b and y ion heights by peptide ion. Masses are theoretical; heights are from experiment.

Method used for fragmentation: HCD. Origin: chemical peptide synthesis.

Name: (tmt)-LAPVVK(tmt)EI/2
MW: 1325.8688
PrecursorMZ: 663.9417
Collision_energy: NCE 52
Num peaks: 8
343.2543 100 b1
414.2914 52 b2
511.3441 10 b3
610.4125 10 b4
618.4024 10 y3
709.4810 2 b5
717.4708 4 y4
913.5920 2 y6

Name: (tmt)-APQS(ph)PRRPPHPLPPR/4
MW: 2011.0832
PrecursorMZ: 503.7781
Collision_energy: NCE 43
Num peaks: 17
175.1190 50 y1
185.1159 5 y3++
272.1717 8 y2
290.1843 12 y5++
301.2073 47 b1
304.1801 4 y8+++
358.7137 2 y6++
369.2245 100 y3
398.2601 4 b2
440.5984 50 y11+++
455.7665 4 y8++
482.3085 18 y4
526.3187 9 b3
533.8171 4 y9++
579.3613 75 y5
716.4202 3 y6
910.5258 3 y8

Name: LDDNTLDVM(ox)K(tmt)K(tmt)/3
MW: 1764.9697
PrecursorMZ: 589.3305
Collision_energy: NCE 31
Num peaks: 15
229.1183 24 b2
344.1452 11 b3
367.2704 14 y2++
376.2757 14 y1
440.7881 26 y3++
458.1881 4 b4
490.3224 44 y4++
547.8358 100 y5++
559.2358 9 b5
604.3779 84 y6++
654.9017 40 y7++
711.9232 24 y8++
769.4366 45 y9++
826.9501 42 y10++
1094.6644 1 y5

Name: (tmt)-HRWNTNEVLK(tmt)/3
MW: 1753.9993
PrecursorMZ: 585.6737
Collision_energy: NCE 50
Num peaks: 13
262.1688 6 b2++
367.2291 33 b1
376.2757 100 y1
412.2299 5 b4++
489.3598 53 y2
519.7752 26 b6++
523.3303 11 b2
584.2964 12 b7++
588.4282 13 y3
690.3727 5 b9++
709.4095 5 b3
1038.5431 6 b6
1167.5857 5 b7

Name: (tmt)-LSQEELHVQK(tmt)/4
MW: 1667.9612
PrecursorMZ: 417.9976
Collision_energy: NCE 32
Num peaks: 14
285.1867 5 y5+++
302.2050 3 y3++
343.2543 3 b1
370.7345 57 y4++
376.2757 55 y1
427.2765 29 y5++
430.2863 30 b2
491.7978 28 y6++
504.3343 100 y2
556.3191 18 y7++
558.3448 8 b3
603.4027 82 y3
740.4617 20 y4
816.4301 17 b5